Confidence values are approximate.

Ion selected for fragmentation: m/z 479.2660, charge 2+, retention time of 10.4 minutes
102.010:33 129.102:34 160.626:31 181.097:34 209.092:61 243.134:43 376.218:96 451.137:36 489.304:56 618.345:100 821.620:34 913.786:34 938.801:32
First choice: EPIEIAASK
Confidence in the match: 90%
Runners-up: none
Mods: none
Molecular formula: C42H72N10O15
Theoretical neutral mass: 956.5179 Da
Error: -0.4 ppm
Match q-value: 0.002
Protein: HU family DNA-binding protein (CPZ25_009200, A0A4P9C9X5)
Residues: 67-75
Taxon: Eubacterium maltosivorans
Precursor neutral mass: 956.517 Da
Residues the ladder does not order: E1-I3, A6-K9
Labelled peaks: y1-H2O = 129.102 | b2-H2O = 209.092 | int IE = 243.134 | y4 = 376.218 | y5 = 489.304 | y6 = 618.345

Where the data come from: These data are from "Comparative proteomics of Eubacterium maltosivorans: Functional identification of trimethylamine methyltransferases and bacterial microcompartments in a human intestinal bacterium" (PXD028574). The sample comes from Eubacterium maltosivorans. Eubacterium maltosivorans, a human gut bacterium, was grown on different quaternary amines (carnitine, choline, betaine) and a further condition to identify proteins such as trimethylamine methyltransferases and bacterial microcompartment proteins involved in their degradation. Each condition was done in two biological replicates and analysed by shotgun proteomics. Recorded for this sample: material: cells; medium: basal medium with 2.5 g/L peptone and 2.5 g/L yeast extract; treatment: betaine; dose: 20 mM; time: late exponential phase. Protease for the digest: trypsin. MS/MS on Orbitrap Exploris 480, fragmentation by HCD.